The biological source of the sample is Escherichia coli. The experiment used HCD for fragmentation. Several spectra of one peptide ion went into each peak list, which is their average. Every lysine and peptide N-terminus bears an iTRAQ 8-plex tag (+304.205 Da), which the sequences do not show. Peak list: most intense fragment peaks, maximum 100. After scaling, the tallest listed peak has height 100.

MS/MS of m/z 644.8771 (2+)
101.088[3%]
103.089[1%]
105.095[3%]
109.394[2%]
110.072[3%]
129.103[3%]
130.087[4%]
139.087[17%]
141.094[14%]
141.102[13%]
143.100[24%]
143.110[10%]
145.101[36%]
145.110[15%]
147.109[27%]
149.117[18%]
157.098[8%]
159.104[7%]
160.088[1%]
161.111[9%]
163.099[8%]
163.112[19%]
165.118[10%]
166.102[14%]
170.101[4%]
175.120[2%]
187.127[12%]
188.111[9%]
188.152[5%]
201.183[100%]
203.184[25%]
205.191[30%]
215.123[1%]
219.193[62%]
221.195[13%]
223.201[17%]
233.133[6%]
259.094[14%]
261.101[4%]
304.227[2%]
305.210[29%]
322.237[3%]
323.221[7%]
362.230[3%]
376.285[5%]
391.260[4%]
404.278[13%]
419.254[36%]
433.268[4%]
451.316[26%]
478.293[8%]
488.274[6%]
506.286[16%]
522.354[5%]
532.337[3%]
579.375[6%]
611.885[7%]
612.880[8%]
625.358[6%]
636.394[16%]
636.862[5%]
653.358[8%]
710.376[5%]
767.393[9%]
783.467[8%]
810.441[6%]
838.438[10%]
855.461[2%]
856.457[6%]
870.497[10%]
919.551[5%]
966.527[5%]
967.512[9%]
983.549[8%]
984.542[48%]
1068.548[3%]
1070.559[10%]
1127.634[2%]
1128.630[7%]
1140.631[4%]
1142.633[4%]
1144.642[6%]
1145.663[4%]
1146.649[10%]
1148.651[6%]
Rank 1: NSFGGAK - secure, 99%
Formula: C43[13C]14H93N15[15N]2O16
Monoisotopic mass: 1287.7397 Da
Bond coverage: 6 of 6
Protein match: Phosphate acetyltransferase (pta, P0A9M8)
Species: Escherichia coli
Order not shown by the fragments: none
Peak identities: 305.21 = tag ion; 391.26 = a1; 419.25 = b1; 451.32 = y1; 478.29 = a2; 488.27 = b2-H2O; 506.29 = b2; 522.35 = y2; 579.38 = y3; 625.36 = a3; 636.39 = y4; 653.36 = b3; 710.38 = b4; 767.39 = b5; 783.47 = y5; 810.44 = a6; 838.44 = b6; 870.50 = y6